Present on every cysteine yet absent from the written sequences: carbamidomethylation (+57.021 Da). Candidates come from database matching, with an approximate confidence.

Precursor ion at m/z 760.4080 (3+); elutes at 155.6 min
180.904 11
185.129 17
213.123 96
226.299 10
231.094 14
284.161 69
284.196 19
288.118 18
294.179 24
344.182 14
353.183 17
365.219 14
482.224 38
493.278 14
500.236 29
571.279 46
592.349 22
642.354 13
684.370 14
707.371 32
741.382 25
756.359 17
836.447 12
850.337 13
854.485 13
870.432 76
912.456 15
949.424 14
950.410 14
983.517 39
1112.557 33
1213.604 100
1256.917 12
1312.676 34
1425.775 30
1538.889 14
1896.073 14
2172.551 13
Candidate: [Acetyl]-AVASEALGLLVTELYDVQAFK
Match confidence: near certain, 99%
Mods: acetylation on the N-terminus
Chemical formula: C105H167N23O33
Explained intensity: 82%
Bonds covered: 17 of 20
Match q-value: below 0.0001
Species: Cricetulus griseus
Stretches of unproven order: A1-V2, S4-E5, F20-K21
Fragment assignments: 185.129 is a2; 213.123 is b2; 284.161 is b3; 284.196 is internal-LGL; 288.118 is internal-ASE; 294.179 is y2; 344.182 is internal-TEL; 353.183 is b4-H2O; 365.219 is y3; 482.224 is b5-H2O; 493.278 is y4; 500.236 is b5; 571.279 is b6; 592.349 is y5; 684.370 is b7; 707.371 is y6; 741.382 is b8; 836.447 is b9-H2O; 870.432 is y7; 983.517 is y8; 1112.557 is y9; 1213.604 is y10; 1312.676 is y11; 1425.775 is y12

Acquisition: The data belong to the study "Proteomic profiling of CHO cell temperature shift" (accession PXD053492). Organism: Cricetulus griseus. Recorded for this sample: strain: CHO-K1 (monoclonal antibody producing); material: cells; medium: SFM-II; treatment: 37 °C (no shift). Digested with trypsin. Mass spectrometer Orbitrap Eclipse, fragmentation HCD.